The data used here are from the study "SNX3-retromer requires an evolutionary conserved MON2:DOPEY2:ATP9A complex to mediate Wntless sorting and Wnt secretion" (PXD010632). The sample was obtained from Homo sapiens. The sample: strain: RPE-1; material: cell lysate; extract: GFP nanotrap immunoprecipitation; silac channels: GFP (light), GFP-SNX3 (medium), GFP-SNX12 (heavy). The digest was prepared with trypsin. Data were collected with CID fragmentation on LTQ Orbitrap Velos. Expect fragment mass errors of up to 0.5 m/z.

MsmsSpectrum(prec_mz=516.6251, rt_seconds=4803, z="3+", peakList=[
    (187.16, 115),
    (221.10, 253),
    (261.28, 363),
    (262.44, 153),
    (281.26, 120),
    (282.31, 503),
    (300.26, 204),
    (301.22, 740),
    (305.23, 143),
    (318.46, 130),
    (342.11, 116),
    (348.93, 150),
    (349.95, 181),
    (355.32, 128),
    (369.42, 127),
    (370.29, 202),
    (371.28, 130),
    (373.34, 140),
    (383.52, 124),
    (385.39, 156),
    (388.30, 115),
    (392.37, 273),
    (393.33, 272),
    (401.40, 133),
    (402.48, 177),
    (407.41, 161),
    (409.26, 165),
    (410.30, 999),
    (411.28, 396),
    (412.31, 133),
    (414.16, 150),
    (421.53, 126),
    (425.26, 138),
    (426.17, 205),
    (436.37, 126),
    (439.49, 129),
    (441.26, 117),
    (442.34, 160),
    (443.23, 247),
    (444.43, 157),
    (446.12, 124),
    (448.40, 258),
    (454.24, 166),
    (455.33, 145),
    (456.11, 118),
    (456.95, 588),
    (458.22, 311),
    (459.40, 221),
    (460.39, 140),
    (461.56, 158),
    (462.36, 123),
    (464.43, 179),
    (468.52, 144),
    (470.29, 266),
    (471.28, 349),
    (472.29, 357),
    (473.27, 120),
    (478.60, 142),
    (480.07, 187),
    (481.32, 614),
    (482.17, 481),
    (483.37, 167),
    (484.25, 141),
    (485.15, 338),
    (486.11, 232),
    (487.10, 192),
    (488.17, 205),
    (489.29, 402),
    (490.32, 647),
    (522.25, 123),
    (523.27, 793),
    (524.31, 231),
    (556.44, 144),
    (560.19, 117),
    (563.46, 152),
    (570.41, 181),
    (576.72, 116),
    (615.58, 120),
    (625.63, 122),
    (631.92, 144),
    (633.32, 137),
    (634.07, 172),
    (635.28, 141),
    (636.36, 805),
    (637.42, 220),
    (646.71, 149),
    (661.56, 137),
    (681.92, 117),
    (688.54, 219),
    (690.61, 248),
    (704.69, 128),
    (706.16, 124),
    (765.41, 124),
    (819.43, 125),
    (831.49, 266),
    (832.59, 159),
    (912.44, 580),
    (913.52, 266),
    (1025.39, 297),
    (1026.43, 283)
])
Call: LLHAQYGELIQPR(+10) (firm)
Modified residues: a heavy SILAC label on R13 | Chemical formula: C64[13C]6H112N16[15N]4O19 | Intensity explained: 26% | Species: Homo sapiens | Order taken from the database: H3-G7, P12-R13
Fragment matches: y3 (410.30); y5 (636.36); y4 (523.27); b8^2 (456.95); b8 (912.44); y2 or b5^2 (282.31); b9 (1025.39); b7^2 (392.37); b8+i (913.52); y4+i (524.31); y5+i (637.42); b11^2 (634.07); y11^2 (661.56); y6 (765.41)